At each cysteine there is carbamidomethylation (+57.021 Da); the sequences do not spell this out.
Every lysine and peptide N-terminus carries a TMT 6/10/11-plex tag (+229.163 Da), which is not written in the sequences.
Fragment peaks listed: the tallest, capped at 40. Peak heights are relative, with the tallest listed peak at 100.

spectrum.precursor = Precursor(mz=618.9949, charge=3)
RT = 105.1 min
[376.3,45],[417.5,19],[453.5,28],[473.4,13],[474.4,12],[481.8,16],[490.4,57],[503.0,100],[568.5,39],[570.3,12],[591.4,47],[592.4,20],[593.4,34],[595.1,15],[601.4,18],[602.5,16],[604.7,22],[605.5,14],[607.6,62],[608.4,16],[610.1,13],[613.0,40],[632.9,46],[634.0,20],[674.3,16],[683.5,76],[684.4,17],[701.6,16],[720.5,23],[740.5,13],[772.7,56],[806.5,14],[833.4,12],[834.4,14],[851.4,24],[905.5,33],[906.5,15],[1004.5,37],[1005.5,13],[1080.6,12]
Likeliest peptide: TETMNVVMETNK
Confidence: 0.99
Other possibilities: nothing close
Modified residues: only the fixed ones
Formula: C72[13C]8H137N17[15N]2O26S2
Calculated mass: 1853.9633 Da
Precursor mass error: -0.2 ppm
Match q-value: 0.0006
Protein match: Nucleoprotein TPR (TPR, P12270)
Residues: 1266-1277
Species: Homo sapiens
Observed mass: 1853.963 Da
Order not shown by the fragments: T1-N5
Marked peaks:
[376.3,45] y1,[417.5,19] unassigned,[453.5,28] b6++,[473.4,13] y2-NH3,[474.4,12] unassigned,[481.8,16] unassigned,[490.4,57] y2,[503.0,100] b7++,[568.5,39] b8++,[570.3,12] unassigned,[591.4,47] y3,[592.4,20] y3 M+1,[593.4,34] unassigned,[595.1,15] unassigned,[601.4,18] unassigned,[602.5,16] unassigned,[604.7,22] unassigned,[605.5,14] unassigned,[607.6,62] unassigned,[608.4,16] unassigned,[610.1,13] unassigned,[613.0,40] parent-H2O+++,[632.9,46] b9++,[634.0,20] unassigned,[674.3,16] b4-H2O or b10-H2O++,[683.5,76] b10++,[684.4,17] unassigned,[701.6,16] unassigned,[720.5,23] y4,[740.5,13] b11++,[772.7,56] unassigned,[806.5,14] b5,[833.4,12] y5-H2O,[834.4,14] y5-NH3,[851.4,24] y5,[905.5,33] b6,[906.5,15] b6 M+1,[1004.5,37] b7,[1005.5,13] b7 M+1,[1080.6,12] unassigned

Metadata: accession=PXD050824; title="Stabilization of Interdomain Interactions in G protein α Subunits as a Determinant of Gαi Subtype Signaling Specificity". The specimen is from Homo sapiens. Peptides were produced with trypsin as the protease. Fragmentation by CID; spectra measured on Orbitrap Fusion. Expect fragment mass errors of up to 0.5 m/z.